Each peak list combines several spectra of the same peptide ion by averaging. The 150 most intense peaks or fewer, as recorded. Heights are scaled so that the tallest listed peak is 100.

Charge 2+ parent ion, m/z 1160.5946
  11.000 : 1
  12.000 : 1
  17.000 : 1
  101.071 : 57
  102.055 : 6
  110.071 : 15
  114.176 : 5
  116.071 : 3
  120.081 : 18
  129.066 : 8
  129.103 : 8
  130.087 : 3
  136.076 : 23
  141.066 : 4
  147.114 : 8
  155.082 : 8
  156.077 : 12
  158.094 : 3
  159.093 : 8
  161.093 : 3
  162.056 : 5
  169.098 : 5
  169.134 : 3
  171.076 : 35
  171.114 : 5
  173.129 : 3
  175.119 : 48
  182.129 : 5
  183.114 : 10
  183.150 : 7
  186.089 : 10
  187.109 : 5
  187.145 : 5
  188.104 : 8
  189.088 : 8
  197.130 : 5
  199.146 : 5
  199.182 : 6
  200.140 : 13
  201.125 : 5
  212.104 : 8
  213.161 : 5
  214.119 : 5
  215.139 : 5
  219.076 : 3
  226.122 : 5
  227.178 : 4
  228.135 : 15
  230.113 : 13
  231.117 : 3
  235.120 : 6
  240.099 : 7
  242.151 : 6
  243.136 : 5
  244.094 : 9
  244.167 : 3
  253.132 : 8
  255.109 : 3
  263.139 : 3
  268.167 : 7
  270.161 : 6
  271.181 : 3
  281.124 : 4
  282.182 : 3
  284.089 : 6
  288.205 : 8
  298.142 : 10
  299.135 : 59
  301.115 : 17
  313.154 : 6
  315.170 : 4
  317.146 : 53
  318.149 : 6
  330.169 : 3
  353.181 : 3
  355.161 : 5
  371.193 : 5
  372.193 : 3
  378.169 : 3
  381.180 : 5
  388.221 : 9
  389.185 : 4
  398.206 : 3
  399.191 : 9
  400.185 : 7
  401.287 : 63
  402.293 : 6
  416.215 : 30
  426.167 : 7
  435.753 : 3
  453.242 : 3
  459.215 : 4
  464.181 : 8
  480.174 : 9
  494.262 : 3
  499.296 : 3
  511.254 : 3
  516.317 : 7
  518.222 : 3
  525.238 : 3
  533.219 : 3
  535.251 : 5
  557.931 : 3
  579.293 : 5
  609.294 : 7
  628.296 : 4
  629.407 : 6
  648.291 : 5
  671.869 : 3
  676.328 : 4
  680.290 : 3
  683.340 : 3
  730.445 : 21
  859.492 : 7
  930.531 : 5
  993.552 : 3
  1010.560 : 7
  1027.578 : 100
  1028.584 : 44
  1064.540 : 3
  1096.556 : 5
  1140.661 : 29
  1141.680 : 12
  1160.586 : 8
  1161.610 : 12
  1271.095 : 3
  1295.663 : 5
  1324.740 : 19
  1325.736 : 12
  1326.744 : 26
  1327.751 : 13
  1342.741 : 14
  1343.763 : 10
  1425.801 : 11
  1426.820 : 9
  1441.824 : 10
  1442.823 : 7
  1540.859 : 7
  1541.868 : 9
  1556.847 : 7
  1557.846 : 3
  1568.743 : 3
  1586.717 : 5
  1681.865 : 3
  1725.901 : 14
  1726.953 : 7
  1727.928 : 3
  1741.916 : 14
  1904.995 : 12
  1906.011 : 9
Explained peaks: y1 +R (175.12), y2 +I (288.21), y3 +L (401.29), y4 +D (516.32), y5 +L (629.41), y6 +T (730.45), y7 +E (859.49), y8 +A (930.53), y9 +P (1027.58), y10 +L (1140.66), y11 +W (1326.74), y12 +V (1425.80), y13 +D[Oxidation] (1556.85), y15 +GQ (1741.92), y16 +Y (1905.00), b2 +ST (189.09), b3 +Q (317.15), b4 +V (416.22), y1-NH3 (158.09), y2-NH3 (271.18), y4-NH3 (499.30), y9-NH3 (1010.56), b2-H2O (171.08), b3-H2O (299.14), b4-H2O (398.21), b4-NH3 (399.19), a2 (161.09), a4 (388.22), precursor++ (1160.59), int(PA) (169.10), int(GQ) (186.09), int(TL-CO) (187.15), int(TL-H2O) (197.13), int(LI-CO) (199.18), int(QV-CO) (200.14), int(TQ-H2O) (212.10), int(TL) (215.14), int(LI) (227.18), int(QV) (228.14), int(TQ) (230.11), int(VY) (263.14), int(LPA) (282.18), int(PAE) (298.14), int(TLD) (330.17), int(ETLD) (459.22), int(YGQD[Oxidation]) (480.17), Q immonium (101.07), E immonium (102.06), Y immonium (136.08), W immonium (159.09), int(TQ) 13C (231.12), b3 13C (318.15), y3 13C (402.29), y9 13C (1028.58), y10 13C (1141.68), y11 13C (1327.75), y12 13C (1426.82), y13 13C (1557.85), y16 13C (1906.01)
Sequence: STQVYGQD[Oxidation]VWLPAETLDLIR
Confidence in the match: 99%
Competing matches: none in contention
Mods: oxidation on D8; Chemical formula: C104H162N26O34; Explained intensity: 63%; Backbone bonds with an ion: 17 of 19; From protein: Isocitrate dehydrogenase [NADP] (icd, P08200); Residues: 74-93; Taxon: Escherichia coli

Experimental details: Species: Escherichia coli. Fragmentation | HCD.